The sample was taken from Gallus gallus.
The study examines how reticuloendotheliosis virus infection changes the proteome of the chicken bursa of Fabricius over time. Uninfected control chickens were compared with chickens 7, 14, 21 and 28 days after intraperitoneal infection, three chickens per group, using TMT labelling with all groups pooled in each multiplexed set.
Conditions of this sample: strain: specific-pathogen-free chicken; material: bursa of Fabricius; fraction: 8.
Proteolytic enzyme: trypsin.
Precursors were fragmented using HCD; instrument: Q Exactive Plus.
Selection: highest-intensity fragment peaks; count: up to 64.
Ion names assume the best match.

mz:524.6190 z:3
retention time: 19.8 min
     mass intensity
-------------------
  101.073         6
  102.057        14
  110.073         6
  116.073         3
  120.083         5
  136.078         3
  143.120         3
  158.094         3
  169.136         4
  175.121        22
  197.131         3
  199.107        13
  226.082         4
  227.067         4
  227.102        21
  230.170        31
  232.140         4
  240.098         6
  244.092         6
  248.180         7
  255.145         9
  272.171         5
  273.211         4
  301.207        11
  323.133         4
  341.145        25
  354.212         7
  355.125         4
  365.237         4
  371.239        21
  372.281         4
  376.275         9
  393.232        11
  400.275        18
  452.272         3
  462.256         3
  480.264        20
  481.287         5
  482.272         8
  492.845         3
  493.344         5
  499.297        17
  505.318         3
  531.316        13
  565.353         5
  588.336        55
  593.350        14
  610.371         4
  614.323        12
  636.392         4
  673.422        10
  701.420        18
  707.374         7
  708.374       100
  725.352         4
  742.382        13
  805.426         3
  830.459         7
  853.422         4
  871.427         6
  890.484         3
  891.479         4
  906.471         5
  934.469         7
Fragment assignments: y1 +R (175.12) | y3 +PV (371.24) | y4 +Q (499.30) | y5 +D (614.32) | y6 +Q (742.38) | y7 +E (871.43) | b1 +[+229.1629]-A (301.21) | b2 +V (400.28) | b3 +M (531.32) | b4 +G (588.34) | b5 +L (701.42) | b6 +E (830.46) | y1-NH3 (158.09) | y3-NH3 (354.21) | y4-H2O (481.29) | y4-NH3 (482.27) | y6-NH3 (725.35) | y7-H2O (853.42) | a1 (273.21) | a2 (372.28) | a5 (673.42) | int(DQP) (341.15) | intact tag (230.17)
Candidate peptides:
- [+229.1629]-AVMGLEQDQPVR (prob. 0.98)
Modifications: a TMT 6/10/11-plex tag on the N-terminus; Calculated monoisotopic mass: 1570.8340 Da; Share of listed intensity explained: 47%; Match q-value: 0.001; Protein match: ZPR1 zinc finger (ZPR1, A0A8V0ZZK0); Protein positions: 192-203; Protein's organism: Gallus gallus